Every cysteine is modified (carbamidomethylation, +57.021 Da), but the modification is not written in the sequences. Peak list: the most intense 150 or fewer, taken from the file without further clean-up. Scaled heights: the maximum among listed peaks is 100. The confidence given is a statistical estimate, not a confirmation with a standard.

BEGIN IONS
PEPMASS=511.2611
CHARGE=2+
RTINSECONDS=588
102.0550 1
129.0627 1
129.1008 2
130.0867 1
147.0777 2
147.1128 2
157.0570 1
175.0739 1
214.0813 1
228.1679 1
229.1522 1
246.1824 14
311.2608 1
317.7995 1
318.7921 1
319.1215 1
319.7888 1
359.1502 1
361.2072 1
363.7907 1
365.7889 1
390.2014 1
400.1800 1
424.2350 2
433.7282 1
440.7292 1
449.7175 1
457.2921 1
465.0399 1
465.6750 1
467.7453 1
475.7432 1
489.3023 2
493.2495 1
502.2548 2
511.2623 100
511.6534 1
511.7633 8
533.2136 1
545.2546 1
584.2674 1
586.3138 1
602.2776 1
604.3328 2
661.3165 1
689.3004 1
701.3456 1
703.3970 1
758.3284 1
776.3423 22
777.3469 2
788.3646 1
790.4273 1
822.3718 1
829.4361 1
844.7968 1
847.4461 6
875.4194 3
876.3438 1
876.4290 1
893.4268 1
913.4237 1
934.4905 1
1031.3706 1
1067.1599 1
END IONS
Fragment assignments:
129.10  y1-H2O
130.09  y1-NH3
147.08  a2
147.11  y1
175.07  b2
214.08  b3-H2O
229.15  y2-NH3
246.18  y2
319.12  b4
361.21  y3
400.18  b5-H2O
424.24  y8++
467.75  y9++
489.30  y4
502.25  parent-H2O++
511.26  parent++
511.76  parent++ isotope
533.21  b6
586.31  y5-H2O
604.33  y5
661.32  b7
703.40  y6
758.33  b8-H2O
776.34  b8
777.35  b8 isotope
790.43  y7
829.44  y8-H2O
847.45  y8
875.42  b9
876.43  b9 isotope
934.49  y9
Peptide call: SSGSVDKDVK 99%
Mods: none
Formula: C41H72N12O18
Calculated monoisotopic mass: 1020.5088 Da
Mass error: -1.1 ppm
Share of listed intensity explained: 92%
Bond coverage: 9 of 9
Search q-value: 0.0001
Observed mass: 1020.508 Da
Order taken from the database: none

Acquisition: The sample derives from Actinidia chinensis. Sample conditions: material: extracellular vesicles from pollen; treatment: germinated pollen; medium: germination medium (10% sucrose, boric acid, calcium nitrate). Digested with trypsin. Mass spectrometer used: TripleTOF 6600.